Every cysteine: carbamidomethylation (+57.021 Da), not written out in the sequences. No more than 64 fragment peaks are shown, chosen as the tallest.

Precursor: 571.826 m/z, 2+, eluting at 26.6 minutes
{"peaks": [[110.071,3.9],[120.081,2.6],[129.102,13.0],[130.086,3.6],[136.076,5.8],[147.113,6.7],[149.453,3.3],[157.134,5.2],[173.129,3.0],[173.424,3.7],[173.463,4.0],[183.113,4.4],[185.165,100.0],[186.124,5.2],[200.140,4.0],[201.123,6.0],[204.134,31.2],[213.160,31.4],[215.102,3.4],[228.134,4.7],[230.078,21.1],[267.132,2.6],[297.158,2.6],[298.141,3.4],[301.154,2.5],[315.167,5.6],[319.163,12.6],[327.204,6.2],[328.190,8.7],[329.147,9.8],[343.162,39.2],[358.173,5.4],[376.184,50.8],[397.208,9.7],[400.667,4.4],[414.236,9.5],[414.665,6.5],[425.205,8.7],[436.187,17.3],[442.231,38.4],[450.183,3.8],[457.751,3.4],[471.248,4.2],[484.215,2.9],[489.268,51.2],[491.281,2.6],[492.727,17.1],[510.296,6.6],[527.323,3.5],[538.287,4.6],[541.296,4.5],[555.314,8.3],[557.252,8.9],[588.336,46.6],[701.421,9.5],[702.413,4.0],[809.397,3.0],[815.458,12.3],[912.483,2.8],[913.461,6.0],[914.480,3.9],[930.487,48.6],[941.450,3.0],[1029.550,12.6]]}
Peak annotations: y1 +K = 147.113; y2 +G = 204.134; y3 +D = 319.163; y4 +G = 376.184; y5 +I = 489.268; y6 +V = 588.336; y7 +I = 701.421; y8 +N = 815.458; y9 +D = 930.487; y10 +V = 1029.550; b2 +IV = 213.160; b3 +D = 328.190; b4 +N = 442.231; b5 +I = 555.314; y1-18 = 129.102; y1-17 = 130.086; y2-18 = 186.124; y3-18 = 301.154; y4-18 = 358.173; y9-18 = 912.483; y9-17 = 913.461; b4-17 = 425.205; b5-17 = 538.287; a2 = 185.165; a4 = 414.236; a5 = 527.323; int. NI-28 = 200.140; int. VD = 215.102; int. NI = 228.134; int. DN = 230.078; int. NIV = 327.204; int. VDN = 329.147; int. DNI = 343.162
Plausible peptides: {"IVDNIVIGDGK": "99%"}
Intensity explained: 79%
Bonds covered: 10 of 10
Order not fixed by the main ion series: none

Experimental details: The sample originates from Fusobacterium nucleatum subsp. nucleatum ATCC 23726. Experimental condition: strain: ATCC 23726. Protein cleavage by trypsin. Which instrument and fragmentation? Orbitrap Fusion and HCD.